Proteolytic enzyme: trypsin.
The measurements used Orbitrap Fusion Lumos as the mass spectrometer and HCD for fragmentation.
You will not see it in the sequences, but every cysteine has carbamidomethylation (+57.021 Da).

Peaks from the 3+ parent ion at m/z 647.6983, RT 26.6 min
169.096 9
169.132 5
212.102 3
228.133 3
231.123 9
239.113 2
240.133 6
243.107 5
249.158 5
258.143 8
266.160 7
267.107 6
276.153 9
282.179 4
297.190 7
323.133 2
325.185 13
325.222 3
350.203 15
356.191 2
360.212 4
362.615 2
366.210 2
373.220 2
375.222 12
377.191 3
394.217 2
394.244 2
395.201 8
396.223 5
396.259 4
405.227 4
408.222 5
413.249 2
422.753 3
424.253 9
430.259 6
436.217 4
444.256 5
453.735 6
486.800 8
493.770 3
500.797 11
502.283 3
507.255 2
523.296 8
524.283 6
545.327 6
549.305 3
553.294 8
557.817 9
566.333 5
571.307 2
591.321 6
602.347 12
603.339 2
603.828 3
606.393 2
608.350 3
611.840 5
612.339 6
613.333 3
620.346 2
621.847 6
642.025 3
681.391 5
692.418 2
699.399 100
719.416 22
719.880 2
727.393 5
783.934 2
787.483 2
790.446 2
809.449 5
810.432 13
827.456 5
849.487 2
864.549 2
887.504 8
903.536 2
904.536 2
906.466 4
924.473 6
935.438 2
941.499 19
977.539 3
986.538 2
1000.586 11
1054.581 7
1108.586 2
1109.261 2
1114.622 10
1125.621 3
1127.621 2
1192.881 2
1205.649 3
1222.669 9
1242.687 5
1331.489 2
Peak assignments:
- int(PA), 169.096
- int(PGG), 212.102
- int(LN), 228.133
- int(HQ[Deamidated]-CO), 239.113
- int(NQ), 243.107
- y2-H2O, 258.143
- b2, 266.160
- int(HQ[Deamidated]), 267.107
- y2, 276.153
- int(PAL), 282.179
- int(PGGI), 325.185
- int(KPV), 325.222
- y7++, 350.203
- int(LNQ), 356.191
- b6++, 360.212
- y3, 375.222
- b3-H2O, 377.191
- b3, 395.201
- int(PALN), 396.223
- y8-H2O++, 405.227
- int(PGGIV), 424.253
- b8++, 444.256
- b9++, 500.797
- b4, 523.296
- int(PALNQ), 524.283
- y5, 545.327
- b10-NH3++, 549.305
- int(PGGIVE), 553.294
- b10++, 557.817
- y6, 602.347
- y12++, 611.840
- y12++ isotope, 612.339
- b11-NH3++, 613.333
- b5, 620.346
- b11++, 621.847
- p-NH3+++, 642.025
- y7-H2O, 681.391
- y7, 699.399
- b6, 719.416
- b14++, 727.393
- b15++, 783.934
- y8-H2O, 809.449
- y8-NH3, 810.432
- y8, 827.456
- b8, 887.504
- y9-NH3, 924.473
- y9, 941.499
- b9, 1000.586
- y10, 1054.581
- y11-NH3, 1108.586
- b10, 1114.622
- y11, 1125.621
- y12-NH3, 1205.649
- y12, 1222.669
- b11, 1242.687
Matches: {"KHQ[Deamidated]KPVPALNQPGGIVEK": 0.98}
Modified residues: deamidation on Q3
Theoretical neutral mass: 1940.0843 Da
Mass error: -5.8 ppm
Explained intensity: 76%
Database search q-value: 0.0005
Neutral mass: 1940.073 Da